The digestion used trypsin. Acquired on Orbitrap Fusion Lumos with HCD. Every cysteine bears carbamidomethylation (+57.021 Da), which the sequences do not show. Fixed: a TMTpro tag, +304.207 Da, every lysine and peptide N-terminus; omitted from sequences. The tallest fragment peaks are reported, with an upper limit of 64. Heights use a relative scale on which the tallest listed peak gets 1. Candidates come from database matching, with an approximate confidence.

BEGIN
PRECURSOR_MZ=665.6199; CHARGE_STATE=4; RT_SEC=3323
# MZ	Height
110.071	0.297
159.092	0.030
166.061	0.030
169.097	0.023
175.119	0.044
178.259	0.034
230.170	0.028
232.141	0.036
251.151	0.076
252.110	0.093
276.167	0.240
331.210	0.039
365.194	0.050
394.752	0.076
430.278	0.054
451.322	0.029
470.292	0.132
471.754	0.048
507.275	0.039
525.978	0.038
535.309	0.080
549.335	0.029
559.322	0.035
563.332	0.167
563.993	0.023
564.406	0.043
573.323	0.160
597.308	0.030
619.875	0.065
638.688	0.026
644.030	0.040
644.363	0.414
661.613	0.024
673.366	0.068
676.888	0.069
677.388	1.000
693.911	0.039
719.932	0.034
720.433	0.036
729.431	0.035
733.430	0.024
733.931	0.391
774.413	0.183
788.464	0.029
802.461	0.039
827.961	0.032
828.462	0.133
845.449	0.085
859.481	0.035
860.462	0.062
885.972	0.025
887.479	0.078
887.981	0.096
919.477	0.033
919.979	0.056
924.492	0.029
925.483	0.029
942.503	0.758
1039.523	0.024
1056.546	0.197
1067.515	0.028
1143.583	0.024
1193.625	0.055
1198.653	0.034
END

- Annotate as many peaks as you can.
  110.07 immonium H
159.09 immonium W
169.10 int. PA
175.12 y1
232.14 y2
251.15 int. IH
252.11 int. HN
331.21 y3
365.19 int. IHN
430.28 y4
470.29 b3²⁺
471.75 y9²⁺
507.28 b2
535.31 b8³⁺
559.32 y5
563.33 b4²⁺
573.32 b9³⁺
597.31 y11²⁺
619.88 b5²⁺
673.37 y6
677.39 b6²⁺
733.93 b7²⁺
774.41 y7
802.46 b8²⁺
845.45 y8
859.48 b9²⁺
924.49 y9-H2O
925.48 y9-NH3
942.50 y9
1039.52 y10-NH3
1056.55 y10

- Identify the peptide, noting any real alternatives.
  #1 SDKWIDIHNPATNEVVGR (prob. 99%)

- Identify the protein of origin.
  Methylmalonate-semialdehyde/malonate-semialdehyde dehydrogenase [acylating], mitochondrial (Aldh6a1, Q9EQ20), residues 53 to 70.